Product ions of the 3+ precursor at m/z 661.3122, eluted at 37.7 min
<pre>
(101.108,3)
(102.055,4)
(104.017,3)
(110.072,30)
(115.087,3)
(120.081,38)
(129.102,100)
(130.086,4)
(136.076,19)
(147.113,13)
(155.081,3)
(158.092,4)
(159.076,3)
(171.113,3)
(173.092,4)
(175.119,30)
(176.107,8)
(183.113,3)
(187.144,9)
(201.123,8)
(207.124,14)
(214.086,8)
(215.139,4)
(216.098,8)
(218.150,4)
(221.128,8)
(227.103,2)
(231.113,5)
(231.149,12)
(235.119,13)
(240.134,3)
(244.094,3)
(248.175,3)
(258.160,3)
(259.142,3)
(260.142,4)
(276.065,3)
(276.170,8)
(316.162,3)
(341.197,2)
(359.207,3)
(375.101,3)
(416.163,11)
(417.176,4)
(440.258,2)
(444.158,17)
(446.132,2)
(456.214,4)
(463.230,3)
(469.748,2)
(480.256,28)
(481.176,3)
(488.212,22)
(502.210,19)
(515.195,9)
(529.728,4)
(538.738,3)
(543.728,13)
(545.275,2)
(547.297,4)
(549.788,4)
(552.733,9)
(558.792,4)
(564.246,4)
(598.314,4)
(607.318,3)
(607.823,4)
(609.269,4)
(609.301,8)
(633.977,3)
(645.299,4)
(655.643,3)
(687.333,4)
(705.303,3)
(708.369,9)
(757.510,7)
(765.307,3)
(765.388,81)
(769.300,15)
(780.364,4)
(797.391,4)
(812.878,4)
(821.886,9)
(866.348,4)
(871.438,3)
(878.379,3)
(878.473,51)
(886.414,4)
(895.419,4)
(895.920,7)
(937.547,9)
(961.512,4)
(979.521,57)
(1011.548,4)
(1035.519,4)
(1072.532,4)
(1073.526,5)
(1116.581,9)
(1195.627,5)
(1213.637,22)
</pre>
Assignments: 175.119 y1 | 480.256 y4 | 609.301 y5 | 708.369 y6 | 765.388 y7 | 878.473 y8 | 979.521 y9 | 1116.581 y10 | 558.792 y10++ | 1213.637 y11 | 607.318 y11++ | 780.364 y14++ | 276.170 b2 | 609.269 b5 | 769.300 b6 | 866.348 b7 | 502.210 b8++ | 552.733 b9++ | 158.092 y1-NH3 | 316.162 y3-NH3 | 463.230 y4-NH3 | 961.512 y9-H2O | 549.788 y10-H2O++ | 1195.627 y11-H2O | 598.314 y11-H2O++ | 258.160 b2-H2O | 259.142 b2-NH3 | 359.207 b3-CH4SO | 545.275 b5-CH4SO | 705.303 b6-CH4SO | 543.728 b9-H2O++ | 101.108 a1 | 248.175 a2 | 655.643 p-NH3+++ | 159.076 internal-GT | 171.113 internal-IG | 187.144 internal-TI-CO | 207.124 internal-PH-CO | 215.139 internal-TI | 235.119 internal-PH | 276.065 internal-DC[Carbamidomethyl] | 481.176 internal-FM[Oxidation]AD | 102.055 E immonium | 110.072 H immonium | 120.081 F immonium
Candidates:
1. KFM[Oxidation]ADC[Carbamidomethyl]PHTIGVEFGTR, probability 0.99
Molecular formula: C86H132N24O26S2; Theoretical neutral mass: 1980.9186 Da; Observed mass: 1980.915 Da; Order not fixed by the main ion series: K1-F2, A4-D5, F14-T16

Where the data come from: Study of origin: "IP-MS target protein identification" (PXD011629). The sample: material: SDS-PAGE gel band of immunoprecipitate; treatment: immunoprecipitation with monoclonal antibody; extract: antibody pull-down, in-gel digest. The protein sample was treated with trypsin for digestion. The technique used to fragment the peptides was HCD.